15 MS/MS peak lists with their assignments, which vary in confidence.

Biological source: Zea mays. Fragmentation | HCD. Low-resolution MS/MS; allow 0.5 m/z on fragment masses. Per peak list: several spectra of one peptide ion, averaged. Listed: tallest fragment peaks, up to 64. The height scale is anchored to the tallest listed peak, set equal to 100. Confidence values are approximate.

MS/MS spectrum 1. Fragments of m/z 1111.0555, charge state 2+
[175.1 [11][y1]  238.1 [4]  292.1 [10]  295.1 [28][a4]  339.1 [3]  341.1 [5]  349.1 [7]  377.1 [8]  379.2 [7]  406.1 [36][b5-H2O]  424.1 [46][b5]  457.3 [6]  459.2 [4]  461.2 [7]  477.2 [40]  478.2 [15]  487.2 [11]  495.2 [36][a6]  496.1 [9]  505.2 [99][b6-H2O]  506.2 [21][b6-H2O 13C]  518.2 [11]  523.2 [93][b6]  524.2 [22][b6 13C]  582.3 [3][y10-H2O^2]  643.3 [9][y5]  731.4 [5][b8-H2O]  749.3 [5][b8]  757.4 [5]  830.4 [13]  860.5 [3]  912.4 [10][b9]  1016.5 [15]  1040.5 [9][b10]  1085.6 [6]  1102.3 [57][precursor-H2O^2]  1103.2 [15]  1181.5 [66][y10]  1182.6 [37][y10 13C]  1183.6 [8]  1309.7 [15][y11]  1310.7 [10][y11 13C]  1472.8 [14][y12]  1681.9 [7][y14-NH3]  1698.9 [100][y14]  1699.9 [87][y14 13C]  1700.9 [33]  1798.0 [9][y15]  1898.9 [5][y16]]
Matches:
#1 GAGHTVPEYKPQEALAFYSR (very likely, 90%)

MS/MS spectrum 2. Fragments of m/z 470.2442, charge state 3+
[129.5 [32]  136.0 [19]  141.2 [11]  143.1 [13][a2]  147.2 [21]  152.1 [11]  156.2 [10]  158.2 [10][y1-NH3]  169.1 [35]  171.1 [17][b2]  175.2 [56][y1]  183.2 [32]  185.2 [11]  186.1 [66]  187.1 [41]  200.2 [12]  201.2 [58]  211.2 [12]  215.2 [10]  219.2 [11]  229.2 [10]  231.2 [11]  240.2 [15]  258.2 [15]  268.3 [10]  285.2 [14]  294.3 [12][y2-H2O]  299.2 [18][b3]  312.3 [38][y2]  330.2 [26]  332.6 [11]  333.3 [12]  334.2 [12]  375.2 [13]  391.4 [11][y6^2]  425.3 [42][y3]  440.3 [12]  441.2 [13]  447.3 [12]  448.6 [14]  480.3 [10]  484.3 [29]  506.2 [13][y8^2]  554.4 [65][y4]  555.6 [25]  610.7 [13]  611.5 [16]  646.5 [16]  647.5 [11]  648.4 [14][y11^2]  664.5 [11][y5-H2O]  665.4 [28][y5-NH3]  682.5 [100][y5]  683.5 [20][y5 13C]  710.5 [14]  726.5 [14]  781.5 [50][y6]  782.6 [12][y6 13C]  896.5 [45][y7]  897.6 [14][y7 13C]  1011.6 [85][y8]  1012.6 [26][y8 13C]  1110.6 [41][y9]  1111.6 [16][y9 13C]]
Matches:
#1 IGQVDDVQELHR (near certain, 99%)

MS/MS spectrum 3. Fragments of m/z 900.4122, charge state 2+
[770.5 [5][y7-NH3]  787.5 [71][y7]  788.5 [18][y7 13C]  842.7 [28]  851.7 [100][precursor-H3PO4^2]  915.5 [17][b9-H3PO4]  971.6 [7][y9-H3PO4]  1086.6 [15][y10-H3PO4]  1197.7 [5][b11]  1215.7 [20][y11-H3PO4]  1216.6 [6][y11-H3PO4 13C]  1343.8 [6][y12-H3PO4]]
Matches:
#1 GTSLKEDS[Phospho]DPSNVSKR (toss-up, 60%)
#2 GTS[Phospho]LKEDSDPSNVSKR (long shot, 20%)
#3 GT[Phospho]SLKEDSDPSNVSKR (long shot, 5%)
The peaks do not settle the modification site.

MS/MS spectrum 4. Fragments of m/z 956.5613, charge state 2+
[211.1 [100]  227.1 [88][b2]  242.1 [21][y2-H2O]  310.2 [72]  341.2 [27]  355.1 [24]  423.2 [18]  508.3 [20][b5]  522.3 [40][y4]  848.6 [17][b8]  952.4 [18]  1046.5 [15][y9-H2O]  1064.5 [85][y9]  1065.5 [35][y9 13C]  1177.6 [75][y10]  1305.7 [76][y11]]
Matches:
#1 IIAPLVQLLQTAEFDIK (very likely, 90%)

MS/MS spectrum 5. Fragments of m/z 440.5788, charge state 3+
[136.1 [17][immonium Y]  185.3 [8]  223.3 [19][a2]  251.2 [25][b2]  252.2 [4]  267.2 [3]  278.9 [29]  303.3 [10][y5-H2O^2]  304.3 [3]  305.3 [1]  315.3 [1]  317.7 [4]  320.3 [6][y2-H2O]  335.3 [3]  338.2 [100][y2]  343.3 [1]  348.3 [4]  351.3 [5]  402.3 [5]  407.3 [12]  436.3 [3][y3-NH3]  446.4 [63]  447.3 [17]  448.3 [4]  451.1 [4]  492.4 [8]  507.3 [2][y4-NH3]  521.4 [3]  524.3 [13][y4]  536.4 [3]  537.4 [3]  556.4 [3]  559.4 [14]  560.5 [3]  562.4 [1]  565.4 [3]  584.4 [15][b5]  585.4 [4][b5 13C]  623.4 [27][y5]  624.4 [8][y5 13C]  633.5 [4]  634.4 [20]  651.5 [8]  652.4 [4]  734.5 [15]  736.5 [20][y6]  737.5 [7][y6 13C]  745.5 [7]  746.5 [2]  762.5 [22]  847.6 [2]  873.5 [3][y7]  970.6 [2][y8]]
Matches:
#1 HLVPHLVADYR (near certain, 99%)

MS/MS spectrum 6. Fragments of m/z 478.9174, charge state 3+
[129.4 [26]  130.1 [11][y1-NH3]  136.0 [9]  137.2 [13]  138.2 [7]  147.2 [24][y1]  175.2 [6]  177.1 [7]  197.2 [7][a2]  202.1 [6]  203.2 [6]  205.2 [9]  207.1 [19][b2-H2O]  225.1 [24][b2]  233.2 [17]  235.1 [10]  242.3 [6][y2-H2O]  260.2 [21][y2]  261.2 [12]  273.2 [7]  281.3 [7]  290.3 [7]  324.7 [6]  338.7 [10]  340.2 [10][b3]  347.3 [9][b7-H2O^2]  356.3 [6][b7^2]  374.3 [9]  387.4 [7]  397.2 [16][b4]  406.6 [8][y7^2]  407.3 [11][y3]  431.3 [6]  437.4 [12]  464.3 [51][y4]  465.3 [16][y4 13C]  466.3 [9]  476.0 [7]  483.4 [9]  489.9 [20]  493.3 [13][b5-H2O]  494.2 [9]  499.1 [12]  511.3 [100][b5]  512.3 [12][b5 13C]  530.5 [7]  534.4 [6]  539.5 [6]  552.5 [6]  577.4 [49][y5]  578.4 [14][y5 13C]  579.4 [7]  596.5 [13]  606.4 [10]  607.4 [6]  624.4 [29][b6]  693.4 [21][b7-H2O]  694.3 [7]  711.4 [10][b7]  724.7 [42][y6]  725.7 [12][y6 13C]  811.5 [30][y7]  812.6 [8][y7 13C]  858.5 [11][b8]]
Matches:
#1 HSDGNLSFLGFIK (near certain, 99%)

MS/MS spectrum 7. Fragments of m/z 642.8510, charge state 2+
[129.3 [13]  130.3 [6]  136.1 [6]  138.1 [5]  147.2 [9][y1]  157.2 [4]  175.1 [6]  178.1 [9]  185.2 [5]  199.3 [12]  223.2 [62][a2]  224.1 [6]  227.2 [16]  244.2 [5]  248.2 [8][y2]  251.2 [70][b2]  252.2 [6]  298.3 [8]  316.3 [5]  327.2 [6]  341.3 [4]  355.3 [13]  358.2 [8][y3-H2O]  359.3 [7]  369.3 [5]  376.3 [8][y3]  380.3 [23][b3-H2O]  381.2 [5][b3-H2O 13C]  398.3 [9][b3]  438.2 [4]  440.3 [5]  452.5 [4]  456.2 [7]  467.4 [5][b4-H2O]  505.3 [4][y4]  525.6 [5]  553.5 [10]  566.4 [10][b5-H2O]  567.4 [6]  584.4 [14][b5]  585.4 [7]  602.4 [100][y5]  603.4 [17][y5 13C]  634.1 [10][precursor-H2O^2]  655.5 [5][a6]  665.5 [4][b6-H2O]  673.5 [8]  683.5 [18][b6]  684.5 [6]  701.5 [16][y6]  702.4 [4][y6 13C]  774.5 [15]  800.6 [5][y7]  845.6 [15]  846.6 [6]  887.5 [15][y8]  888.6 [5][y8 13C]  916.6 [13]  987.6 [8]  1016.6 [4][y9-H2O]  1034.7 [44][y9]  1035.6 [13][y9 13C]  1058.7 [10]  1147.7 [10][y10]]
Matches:
#1 HLFSVVPEQTK (near certain, 99%)

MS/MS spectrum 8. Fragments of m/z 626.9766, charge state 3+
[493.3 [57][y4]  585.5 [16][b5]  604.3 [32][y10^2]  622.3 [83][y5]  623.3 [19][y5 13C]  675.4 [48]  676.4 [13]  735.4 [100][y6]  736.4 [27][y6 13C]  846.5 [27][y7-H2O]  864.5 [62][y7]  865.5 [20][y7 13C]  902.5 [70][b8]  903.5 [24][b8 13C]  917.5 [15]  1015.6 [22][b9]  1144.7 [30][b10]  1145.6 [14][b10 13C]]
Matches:
#1 KVPFLSDDLEIEC[Carbamidomethyl]EGK (likely, 80%)
#2 KVPFISDDLEIEC[Carbamidomethyl]EGK (long shot, 10%)

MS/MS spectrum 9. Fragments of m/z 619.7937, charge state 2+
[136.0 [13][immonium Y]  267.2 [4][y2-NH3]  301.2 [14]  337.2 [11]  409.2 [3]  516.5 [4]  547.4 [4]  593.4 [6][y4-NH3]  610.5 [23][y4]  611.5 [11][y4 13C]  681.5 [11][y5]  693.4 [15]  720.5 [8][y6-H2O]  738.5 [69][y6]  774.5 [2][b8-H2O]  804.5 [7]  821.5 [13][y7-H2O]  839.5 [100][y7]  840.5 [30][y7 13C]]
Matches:
#1 GDNLTGAYYHK (very likely, 90%)

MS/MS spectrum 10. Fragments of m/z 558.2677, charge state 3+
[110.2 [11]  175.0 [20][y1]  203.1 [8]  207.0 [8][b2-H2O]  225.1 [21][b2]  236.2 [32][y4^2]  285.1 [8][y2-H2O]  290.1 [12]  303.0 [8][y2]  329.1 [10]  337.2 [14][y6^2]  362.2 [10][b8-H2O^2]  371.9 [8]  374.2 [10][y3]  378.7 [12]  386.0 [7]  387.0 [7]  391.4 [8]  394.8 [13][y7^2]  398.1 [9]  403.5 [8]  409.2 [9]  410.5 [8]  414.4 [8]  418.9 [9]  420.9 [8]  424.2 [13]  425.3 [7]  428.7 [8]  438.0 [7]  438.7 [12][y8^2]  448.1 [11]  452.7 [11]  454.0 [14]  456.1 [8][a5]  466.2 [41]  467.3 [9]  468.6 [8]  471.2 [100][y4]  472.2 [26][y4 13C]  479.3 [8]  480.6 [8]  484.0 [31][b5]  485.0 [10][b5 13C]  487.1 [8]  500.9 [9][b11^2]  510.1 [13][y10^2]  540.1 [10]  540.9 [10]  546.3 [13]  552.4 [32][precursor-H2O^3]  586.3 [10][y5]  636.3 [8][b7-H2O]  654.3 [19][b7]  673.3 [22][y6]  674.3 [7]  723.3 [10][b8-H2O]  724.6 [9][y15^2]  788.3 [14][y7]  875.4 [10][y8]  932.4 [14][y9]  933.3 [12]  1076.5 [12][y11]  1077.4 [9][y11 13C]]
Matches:
#1 HSTASLGSGSDSDPAKR (near certain, 99%)

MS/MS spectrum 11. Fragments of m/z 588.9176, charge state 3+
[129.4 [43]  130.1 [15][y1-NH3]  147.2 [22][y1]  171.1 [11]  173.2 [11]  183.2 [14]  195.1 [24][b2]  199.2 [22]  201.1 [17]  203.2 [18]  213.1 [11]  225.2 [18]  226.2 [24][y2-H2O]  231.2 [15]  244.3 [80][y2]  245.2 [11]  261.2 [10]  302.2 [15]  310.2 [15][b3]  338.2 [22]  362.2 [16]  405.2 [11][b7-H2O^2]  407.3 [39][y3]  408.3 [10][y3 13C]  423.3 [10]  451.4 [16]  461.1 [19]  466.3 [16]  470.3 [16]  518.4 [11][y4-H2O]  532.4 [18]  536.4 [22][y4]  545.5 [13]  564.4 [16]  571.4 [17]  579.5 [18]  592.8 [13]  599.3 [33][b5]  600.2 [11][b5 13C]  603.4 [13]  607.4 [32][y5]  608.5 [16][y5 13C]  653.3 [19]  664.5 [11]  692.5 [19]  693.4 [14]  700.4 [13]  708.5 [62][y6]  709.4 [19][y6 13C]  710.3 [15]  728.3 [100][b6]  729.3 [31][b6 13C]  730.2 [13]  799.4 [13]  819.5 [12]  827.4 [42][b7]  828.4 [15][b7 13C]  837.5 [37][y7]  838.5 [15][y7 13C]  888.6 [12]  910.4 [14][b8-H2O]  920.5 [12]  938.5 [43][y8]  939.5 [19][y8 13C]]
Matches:
#1 GHDC[Carbamidomethyl]EEVTETAEYPK (near certain, 99%)

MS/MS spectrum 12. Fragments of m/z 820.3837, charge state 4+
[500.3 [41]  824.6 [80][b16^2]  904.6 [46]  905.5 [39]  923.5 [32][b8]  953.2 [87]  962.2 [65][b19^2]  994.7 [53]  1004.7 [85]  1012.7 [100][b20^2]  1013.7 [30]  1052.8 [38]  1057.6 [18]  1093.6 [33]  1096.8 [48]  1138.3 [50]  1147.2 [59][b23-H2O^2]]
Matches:
#1 HFDYSSSVGAANRPSASTSTVSTYLQNM[Oxidation]QR (toss-up, 60%)
#2 none of these (toss-up, 40%)

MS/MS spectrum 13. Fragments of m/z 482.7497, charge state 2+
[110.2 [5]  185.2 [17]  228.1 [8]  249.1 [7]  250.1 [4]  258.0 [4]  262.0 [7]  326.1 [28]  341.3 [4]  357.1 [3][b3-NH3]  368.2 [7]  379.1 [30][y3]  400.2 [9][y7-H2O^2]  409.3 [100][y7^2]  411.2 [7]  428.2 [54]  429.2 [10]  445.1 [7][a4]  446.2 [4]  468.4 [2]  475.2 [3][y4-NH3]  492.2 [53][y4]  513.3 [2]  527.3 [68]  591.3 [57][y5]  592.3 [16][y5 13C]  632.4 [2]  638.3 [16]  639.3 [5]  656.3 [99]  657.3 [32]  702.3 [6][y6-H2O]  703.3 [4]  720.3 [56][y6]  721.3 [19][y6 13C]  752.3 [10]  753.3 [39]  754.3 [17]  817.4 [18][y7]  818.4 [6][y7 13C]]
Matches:
#1 FPEVLGM[Oxidation]R (near certain, 99%)

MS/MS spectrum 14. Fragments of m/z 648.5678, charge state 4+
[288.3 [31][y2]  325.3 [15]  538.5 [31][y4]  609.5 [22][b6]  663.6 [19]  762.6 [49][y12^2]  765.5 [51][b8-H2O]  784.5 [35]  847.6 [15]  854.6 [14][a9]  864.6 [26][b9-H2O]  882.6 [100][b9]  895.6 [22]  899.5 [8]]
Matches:
#1 KPQVGVSSVWYEGNTC[Carbamidomethyl]NM[Oxidation]HLLR (toss-up, 55%)
#2 none of these (toss-up, 45%)

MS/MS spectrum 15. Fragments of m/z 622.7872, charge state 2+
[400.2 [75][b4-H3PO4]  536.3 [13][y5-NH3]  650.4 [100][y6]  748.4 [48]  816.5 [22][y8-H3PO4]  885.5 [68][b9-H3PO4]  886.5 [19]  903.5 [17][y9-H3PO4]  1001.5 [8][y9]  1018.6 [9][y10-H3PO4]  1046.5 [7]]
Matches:
#1 KDSS[Phospho]PPPPPSR (very likely, 85%)
#2 KDS[Phospho]SPPPPPSR (long shot, 15%)
The peaks do not settle the modification site.